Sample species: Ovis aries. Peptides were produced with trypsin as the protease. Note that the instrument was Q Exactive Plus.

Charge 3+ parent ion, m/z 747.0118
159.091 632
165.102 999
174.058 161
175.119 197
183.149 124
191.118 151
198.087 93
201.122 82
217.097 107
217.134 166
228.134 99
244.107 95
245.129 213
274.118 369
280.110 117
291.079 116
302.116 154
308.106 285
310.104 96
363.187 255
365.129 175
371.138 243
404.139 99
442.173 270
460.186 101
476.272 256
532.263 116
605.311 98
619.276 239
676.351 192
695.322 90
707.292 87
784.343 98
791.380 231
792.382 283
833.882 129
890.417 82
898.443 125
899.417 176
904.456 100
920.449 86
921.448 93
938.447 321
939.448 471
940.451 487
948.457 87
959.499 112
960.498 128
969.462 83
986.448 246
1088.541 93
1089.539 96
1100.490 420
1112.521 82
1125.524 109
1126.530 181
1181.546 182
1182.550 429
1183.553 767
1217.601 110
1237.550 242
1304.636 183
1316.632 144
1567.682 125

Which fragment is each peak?
y1 175.119 | y4 532.263 | y5 695.322 | y7 899.417 | y8 986.448 | y9 1100.490 | y10 1237.550 | y10 2+ 619.276 | y13 1567.682 | y13 2+ 784.343 | y14 2+ 833.882 | y15 2+ 890.417 | y17 2+ 969.462 | b1 174.058 | b2 302.116 | b4 460.186 | b3-H2O 371.138 | b4-H2O 442.173 | a2 274.118 | Imm-W 159.091

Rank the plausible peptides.
(+42.01)-MQSALVGSWHNSGFYGHYR
Posterior probability: 99%

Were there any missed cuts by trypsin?
No.

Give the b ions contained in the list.
b1, b2 and b4.

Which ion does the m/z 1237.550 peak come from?
The ion at m/z 1237.550 is y10, corresponding to the last 10 residues (HNSGFYGHYR), charge 1+.